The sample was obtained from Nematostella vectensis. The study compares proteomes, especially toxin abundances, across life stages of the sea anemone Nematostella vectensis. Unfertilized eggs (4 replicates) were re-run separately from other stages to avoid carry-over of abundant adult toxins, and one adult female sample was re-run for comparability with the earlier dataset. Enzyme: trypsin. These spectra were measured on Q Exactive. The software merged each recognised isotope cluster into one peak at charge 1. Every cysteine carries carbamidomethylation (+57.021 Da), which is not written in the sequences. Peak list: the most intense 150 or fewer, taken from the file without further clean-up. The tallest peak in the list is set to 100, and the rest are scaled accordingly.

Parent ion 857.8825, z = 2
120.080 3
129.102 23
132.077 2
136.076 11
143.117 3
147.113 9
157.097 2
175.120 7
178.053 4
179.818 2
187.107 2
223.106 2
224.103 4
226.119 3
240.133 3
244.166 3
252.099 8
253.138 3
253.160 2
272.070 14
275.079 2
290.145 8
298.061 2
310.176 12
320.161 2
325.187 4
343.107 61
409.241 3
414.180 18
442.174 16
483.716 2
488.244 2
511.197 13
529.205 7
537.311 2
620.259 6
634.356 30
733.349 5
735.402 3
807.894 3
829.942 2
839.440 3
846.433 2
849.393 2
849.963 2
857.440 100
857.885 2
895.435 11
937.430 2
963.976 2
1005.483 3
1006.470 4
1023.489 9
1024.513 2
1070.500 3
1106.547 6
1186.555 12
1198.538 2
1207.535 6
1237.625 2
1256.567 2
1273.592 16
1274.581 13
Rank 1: (pyro)-QCAVSYQCTPQVYK
Match probability: 99%
Monoisotopic mass: 1713.7491 Da; Cleavages seen: 11 of 13; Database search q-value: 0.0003; Organism: Nematostella vectensis; Order not shown by the fragments: Q1-C2, P10-Q11
Peak annotations: 129.102 [y1-H2O]; 136.076 [imm(Y)]; 147.113 [y1]; 187.107 [internal VS]; 226.119 [internal PQ]; 272.070 [b2]; 310.176 [y2]; 325.187 [internal PQV]; 343.107 [b3]; 409.241 [y3]; 414.180 [a4]; 442.174 [b4]; 511.197 [b5-H2O]; 529.205 [b5]; 634.356 [y5]; 735.402 [y6]; 857.885 [parent++]; 895.435 [y7]; 1005.483 [y8-H2O]; 1006.470 [y8-NH3]; 1023.489 [y8]; 1186.555 [y9]; 1256.567 [y10-NH3]; 1273.592 [y10]